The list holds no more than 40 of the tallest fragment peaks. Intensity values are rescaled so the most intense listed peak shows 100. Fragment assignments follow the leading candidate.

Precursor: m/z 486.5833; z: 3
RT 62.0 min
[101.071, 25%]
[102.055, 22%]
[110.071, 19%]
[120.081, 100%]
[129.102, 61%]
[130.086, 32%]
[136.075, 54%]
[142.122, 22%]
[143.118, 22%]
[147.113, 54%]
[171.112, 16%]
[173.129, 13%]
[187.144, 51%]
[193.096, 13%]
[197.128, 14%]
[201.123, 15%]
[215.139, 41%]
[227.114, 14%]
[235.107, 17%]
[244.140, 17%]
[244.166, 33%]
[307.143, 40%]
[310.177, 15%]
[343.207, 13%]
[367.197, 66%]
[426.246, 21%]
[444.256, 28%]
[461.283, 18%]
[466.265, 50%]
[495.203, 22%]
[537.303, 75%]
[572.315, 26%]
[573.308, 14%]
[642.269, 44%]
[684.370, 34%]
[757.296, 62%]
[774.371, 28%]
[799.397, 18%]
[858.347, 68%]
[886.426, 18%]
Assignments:
F immonium: 120.081
y5+: 537.303
y3+: 367.197
y1-H2O+: 129.102
Y immonium: 136.075
y1+: 147.113
y4+: 466.265
y6+: 684.370
y1-NH3+: 130.086
b4+: 444.256
b7+: 774.371
b5+: 572.315
Q immonium: 101.071
internal-AV-CO: 143.118
b4-H2O+: 426.246
y8+: 886.426
y7+: 799.397
b2+: 244.140
internal-AV: 171.112
internal-VT: 201.123
y2+: 310.177
b2-NH3+: 227.114
internal-VT-CO: 173.129
b3+: 343.207
Candidates:
#1 SRVTQSN[Deamidated]FAVGYK, 99%
Modified residues: deamidation on N7
Molecular formula: C64H100N18O21
Precursor error: -2.0 ppm
Matched intensity: 62%
Cleavages seen: 11 of 12
Taxon: Homo sapiens
Observed mass: 1456.728 Da
Stretches of unproven order: S1-R2

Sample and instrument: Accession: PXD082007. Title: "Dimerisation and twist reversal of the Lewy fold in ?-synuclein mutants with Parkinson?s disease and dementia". Sample origin: Homo sapiens. Sample conditions: material: brain; extract: sarkosyl-insoluble fraction; method: label-free LC-MS/MS, Q Exactive Plus. Digest: trypsin. Dissociation method: HCD.